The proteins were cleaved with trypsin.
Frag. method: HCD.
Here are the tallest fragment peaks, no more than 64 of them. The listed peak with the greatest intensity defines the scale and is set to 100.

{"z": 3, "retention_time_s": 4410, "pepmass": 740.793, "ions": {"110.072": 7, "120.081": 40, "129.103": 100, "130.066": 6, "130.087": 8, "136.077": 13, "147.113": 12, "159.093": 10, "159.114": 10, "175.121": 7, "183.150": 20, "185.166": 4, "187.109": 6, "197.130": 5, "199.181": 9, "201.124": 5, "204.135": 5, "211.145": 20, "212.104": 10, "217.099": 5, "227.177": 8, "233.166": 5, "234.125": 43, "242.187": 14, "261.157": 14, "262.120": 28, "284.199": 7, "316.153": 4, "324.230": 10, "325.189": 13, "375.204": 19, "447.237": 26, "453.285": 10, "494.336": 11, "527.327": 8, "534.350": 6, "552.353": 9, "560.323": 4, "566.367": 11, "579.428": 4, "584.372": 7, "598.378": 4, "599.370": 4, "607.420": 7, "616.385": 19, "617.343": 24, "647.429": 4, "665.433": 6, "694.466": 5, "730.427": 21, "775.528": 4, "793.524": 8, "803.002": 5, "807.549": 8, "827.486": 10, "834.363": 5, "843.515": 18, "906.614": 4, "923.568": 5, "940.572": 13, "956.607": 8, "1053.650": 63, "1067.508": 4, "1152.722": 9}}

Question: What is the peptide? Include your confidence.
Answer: NFLKLPNIKVPLILGIWGGK (near certain)

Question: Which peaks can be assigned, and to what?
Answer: {"120.081": "Imm-F", "129.103": "y1-H2O", "130.087": "y1-NH3", "147.113": "y1", "159.093": "Imm-W", "183.150": "internal-LP-CO", "187.109": "y2-NH3", "197.130": "internal-VP", "199.181": "internal-LI-CO", "204.135": "y2", "211.145": "internal-LP", "212.104": "internal-PN", "227.177": "internal-LI", "234.125": "a2", "242.187": "internal-LK", "261.157": "y3", "262.120": "b2", "284.199": "internal-ILG", "324.230": "internal-PLI", "325.189": "internal-LPN", "375.204": "b3", "447.237": "y4", "453.285": "internal-KLPN", "494.336": "internal-PLILG", "527.327": "y10++", "552.353": "internal-PNIKV", "560.323": "y5", "584.372": "b10++", "598.378": "b5-H2O", "607.420": "internal-PLILGI", "616.385": "b5", "617.343": "y6", "730.427": "y7", "793.524": "b14-H2O++", "803.002": "y15++", "827.486": "b7", "843.515": "y8", "940.572": "b8", "956.607": "y9", "1053.650": "y10", "1152.722": "y11"}

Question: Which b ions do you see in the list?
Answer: b2, b3, b5, b7, b8 and b10.

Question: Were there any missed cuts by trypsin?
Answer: Missed cleavage count: 2; located after K4 and K9.

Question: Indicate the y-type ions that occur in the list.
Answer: y1, y2, y3, y4, y5, y6, y7, y8, y9, y10, y11 and y15.